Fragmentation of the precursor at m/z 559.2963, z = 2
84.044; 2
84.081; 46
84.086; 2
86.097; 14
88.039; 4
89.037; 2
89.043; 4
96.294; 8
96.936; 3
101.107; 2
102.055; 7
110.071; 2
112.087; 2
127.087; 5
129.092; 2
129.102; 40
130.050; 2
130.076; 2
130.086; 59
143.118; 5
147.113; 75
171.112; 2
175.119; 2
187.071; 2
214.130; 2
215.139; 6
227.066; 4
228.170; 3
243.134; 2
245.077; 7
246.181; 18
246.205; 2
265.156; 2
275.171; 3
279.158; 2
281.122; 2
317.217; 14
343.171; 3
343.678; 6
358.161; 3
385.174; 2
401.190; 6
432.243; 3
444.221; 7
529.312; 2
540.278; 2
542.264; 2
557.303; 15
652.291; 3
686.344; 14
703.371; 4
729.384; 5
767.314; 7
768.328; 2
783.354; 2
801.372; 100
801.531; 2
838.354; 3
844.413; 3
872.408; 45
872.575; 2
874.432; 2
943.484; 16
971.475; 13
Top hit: [Carbamidomethyl]-RETLEDAVK
Conf.: likely
Competing matches: RE[Carbamidomethyl]TLEDAVK - long shot
Same sequence; the site is what is uncertain.
Measured neutral mass: 1116.578 Da
Marked peaks (first sequence): [(84.044, "imm(E-H2O)"), (84.081, "imm(K-NH3)"), (86.097, "imm(L/I)"), (88.039, "imm(D)"), (101.107, "imm(K)"), (102.055, "imm(E)"), (112.087, "imm(R-NH3)"), (129.102, "y1-H2O"), (130.086, "y1-NH3"), (143.118, "internal AV-CO"), (147.113, "y1"), (171.112, "internal AV"), (187.071, "internal DA"), (214.130, "b1"), (215.139, "internal TL"), (227.066, "internal ED-H2O"), (228.170, "y2-H2O"), (243.134, "internal LE"), (245.077, "internal ED"), (246.181, "y2"), (279.158, "b4 2+"), (317.217, "y3"), (343.171, "b2"), (343.678, "b5 2+"), (358.161, "internal LED"), (401.190, "b6 2+"), (432.243, "y4"), (444.221, "b3"), (529.312, "a4"), (540.278, "b4-NH3"), (557.303, "b4"), (686.344, "b5"), (783.354, "b6-H2O"), (801.372, "b6"), (844.413, "a7"), (872.408, "b7"), (943.484, "a8"), (971.475, "b8")]

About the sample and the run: Sample from Escherichia coli. The proteins had been digested by trypsin. The fragmentation method was HCD, and the measurements were made on Q Exactive.